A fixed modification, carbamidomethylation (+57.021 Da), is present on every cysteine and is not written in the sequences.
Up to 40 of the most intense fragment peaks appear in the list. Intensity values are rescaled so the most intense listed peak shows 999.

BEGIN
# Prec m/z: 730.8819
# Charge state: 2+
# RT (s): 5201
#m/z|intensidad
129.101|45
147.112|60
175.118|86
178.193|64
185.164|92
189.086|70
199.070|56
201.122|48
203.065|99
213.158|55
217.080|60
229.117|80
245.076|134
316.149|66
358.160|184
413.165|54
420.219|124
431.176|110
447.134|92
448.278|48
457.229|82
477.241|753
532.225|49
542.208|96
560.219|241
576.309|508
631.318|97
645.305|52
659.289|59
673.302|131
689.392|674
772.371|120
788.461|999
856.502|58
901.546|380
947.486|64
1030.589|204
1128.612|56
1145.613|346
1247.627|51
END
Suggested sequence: SDIDEIVLVGGSTR (confidence 99%)
PTMs: none | Elemental formula: C61H105N17O24 | Explained intensity: 89% | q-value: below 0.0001 | Protein match: Endoplasmic reticulum chaperone BiP (HSPA5, P11021) | Protein positions: 354-367 | Taxon: Homo sapiens | Order not fixed by the main ion series: S1-D2, G11-T13
Ion assignments: y8 = 788.461, y5 = 477.241, y7 = 689.392, y6 = 576.309, y9 = 901.546, y11 = 1145.613, b5 = 560.219, y10 = 1030.589, IDE internal = 358.160, DE internal = 245.076, b6 = 673.302, y4 = 420.219, b7 = 772.371, b4 = 431.176, b2 = 203.065, b5-H2O = 542.208, IV-CO internal = 185.164, y1 = 175.118, DEIV internal = 457.229, DI internal = 229.117, ST internal = 189.086, b3 = 316.149, DE-CO internal = 217.080, IV internal = 213.158, b4-H2O = 413.165, a6 = 645.305, a5 = 532.225, DI-CO internal = 201.122

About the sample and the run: This one is from Homo sapiens. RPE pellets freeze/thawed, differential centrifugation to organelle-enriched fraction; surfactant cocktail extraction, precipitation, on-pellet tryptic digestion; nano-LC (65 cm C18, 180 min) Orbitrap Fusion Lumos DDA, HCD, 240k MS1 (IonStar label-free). Proteolysis was carried out with trypsin. Spectrometer: Orbitrap Fusion Lumos.